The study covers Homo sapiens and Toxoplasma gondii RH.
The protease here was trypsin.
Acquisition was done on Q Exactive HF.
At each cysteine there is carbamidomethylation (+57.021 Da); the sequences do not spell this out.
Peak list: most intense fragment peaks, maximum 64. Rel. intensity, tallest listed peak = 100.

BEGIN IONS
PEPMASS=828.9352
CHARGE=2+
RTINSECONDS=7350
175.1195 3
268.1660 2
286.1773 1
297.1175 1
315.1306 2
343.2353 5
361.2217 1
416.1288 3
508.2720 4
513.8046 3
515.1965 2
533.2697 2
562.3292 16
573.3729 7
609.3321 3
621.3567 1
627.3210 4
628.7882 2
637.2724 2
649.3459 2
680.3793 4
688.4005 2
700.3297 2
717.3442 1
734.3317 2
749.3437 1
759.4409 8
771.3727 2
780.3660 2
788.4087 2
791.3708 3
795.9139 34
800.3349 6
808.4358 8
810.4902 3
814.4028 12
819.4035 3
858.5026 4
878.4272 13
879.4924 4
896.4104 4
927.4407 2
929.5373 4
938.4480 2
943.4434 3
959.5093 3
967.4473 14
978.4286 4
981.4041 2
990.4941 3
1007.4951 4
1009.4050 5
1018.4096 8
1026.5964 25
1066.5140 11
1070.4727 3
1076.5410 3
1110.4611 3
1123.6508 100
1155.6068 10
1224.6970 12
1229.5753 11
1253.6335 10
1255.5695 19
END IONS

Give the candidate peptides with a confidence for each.
SNSGSTPPAVADALLTR (confident)

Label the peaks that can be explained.
175.12: y_1; 268.17: internal-PAV; 513.80: y_10^2+; 562.33: y_11^2+; 573.37: y_5; 688.40: y_6; 759.44: y_7; 858.50: y_8; 929.54: y_9; 1026.60: y_10; 1123.65: y_11; 1224.70: y_12

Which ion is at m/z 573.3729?
That's y_5 at m/z 573.3729, in other words the last 5 residues (ALLTR), charge 1+.